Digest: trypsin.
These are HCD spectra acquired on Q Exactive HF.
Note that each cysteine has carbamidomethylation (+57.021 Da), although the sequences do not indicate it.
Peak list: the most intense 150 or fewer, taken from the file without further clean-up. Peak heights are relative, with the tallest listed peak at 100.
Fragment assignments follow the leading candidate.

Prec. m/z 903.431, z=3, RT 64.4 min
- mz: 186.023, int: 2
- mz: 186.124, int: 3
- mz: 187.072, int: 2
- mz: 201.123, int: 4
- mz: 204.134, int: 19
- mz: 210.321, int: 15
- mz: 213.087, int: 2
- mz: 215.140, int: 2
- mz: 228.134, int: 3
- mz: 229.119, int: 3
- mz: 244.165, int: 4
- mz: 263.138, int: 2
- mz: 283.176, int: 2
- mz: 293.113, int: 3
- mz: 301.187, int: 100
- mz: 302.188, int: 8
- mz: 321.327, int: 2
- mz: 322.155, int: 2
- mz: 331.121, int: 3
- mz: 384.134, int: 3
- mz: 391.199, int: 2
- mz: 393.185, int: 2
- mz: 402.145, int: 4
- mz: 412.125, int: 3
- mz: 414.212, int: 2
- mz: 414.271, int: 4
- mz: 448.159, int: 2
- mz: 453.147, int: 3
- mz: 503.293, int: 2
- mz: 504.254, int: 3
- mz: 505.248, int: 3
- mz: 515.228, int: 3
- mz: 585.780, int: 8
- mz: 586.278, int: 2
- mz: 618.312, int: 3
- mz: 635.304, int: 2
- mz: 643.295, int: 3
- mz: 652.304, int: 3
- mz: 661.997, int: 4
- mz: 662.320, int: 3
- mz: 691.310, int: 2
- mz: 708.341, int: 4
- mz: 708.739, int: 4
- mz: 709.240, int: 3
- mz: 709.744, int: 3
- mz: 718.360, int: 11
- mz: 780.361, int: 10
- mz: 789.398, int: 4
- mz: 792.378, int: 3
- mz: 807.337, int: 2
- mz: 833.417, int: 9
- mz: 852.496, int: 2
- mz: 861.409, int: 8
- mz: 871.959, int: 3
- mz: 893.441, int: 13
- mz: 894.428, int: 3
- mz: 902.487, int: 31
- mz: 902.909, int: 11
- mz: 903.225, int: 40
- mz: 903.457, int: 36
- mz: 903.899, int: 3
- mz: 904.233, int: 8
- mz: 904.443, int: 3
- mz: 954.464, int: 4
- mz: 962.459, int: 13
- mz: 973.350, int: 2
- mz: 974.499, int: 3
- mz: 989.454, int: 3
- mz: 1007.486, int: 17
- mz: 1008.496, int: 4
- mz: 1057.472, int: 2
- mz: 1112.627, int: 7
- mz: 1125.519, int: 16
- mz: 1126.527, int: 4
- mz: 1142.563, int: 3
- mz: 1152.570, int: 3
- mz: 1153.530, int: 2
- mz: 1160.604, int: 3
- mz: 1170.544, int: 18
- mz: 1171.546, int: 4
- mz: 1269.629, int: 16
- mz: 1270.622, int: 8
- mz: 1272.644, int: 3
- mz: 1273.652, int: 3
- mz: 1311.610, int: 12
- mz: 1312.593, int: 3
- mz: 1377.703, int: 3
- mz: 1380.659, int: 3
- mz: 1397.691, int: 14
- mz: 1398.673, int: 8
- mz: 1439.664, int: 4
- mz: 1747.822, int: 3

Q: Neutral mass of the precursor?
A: By the relation M = (m/z − 1.00728) × 3, M is 2707.271 Da.

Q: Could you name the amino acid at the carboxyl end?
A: Lysine, i.e. K.

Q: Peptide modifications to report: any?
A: No, there is none to report.

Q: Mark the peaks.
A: y2-H2O (186.124); b2 (187.072); y2 (204.134); TI internal (215.140); IN internal (228.134); YV internal (263.138); y3-H2O (283.176); YE internal (293.113); y3 (301.187); y3 M+1 (302.188); INY internal (391.199); VQW internal (414.212); y4 (414.271); b10 2+ (504.254); b11 2+ (585.780); b11 2+ M+1 (586.278); b12 2+ (635.304); b7 (652.304); b8 (780.361); b14 2+ (792.378); y8 (833.417); b9 (893.441); y9 (962.459); b10 (1007.486); b10 M+1 (1008.496); y10 (1125.519); y10 M+1 (1126.527); a11 (1142.563); b11-NH3 (1153.530); b11 (1170.544); b11 M+1 (1171.546); b12 (1269.629); b12 M+1 (1270.622); y11 (1311.610); b13-NH3 (1380.659); b13 (1397.691); y12 (1439.664)

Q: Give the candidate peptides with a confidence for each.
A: GEIGGHTQINYVQWYECGTTIPGK (high)

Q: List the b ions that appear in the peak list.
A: b2, b7, b8, b9, b10, b11, b12, b13 and b14.

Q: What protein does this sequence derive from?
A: Target of Nesh-SH3 (ABI3BP, Q7Z7G0), residues 1044 to 1067.

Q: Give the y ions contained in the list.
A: y2, y3, y4, y8, y9, y10, y11 and y12.

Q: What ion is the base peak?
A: You are looking at y3 at m/z 301.187, which corresponds to the last 3 residues (PGK), charge 1+.